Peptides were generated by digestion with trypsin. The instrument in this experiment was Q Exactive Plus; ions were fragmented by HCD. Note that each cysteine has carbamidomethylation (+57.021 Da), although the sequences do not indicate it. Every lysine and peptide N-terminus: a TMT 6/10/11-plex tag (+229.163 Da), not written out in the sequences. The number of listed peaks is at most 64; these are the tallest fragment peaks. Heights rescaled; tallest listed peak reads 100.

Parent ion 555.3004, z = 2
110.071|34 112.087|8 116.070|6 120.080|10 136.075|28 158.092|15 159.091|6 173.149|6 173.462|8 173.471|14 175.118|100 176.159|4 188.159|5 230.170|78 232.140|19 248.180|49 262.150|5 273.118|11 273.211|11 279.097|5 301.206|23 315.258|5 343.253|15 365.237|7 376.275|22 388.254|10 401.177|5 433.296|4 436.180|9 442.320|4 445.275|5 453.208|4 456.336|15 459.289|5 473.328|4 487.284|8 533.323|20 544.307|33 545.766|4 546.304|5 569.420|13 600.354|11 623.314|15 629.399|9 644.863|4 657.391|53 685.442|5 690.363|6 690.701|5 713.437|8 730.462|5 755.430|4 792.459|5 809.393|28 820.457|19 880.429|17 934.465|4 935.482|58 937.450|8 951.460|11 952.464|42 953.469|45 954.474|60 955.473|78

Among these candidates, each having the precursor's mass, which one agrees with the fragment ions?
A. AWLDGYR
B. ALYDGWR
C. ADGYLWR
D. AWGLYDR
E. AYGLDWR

AWGLYDR, choice D.

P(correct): 0.99
Peaks accounted for: [(175.118, "y1"), (453.208, "y3"), (623.314, "y5"), (809.393, "y6"), (301.206, "b1"), (487.284, "b2"), (544.307, "b3"), (657.391, "b4"), (820.457, "b5"), (935.482, "b6"), (158.092, "y1-NH3"), (273.118, "y2-NH3"), (436.180, "y3-NH3"), (273.211, "a1"), (459.289, "a2"), (629.399, "a4"), (792.459, "a5"), (112.087, "imm R-NH3"), (136.075, "imm Y"), (159.091, "imm W"), (230.170, "tag ion")]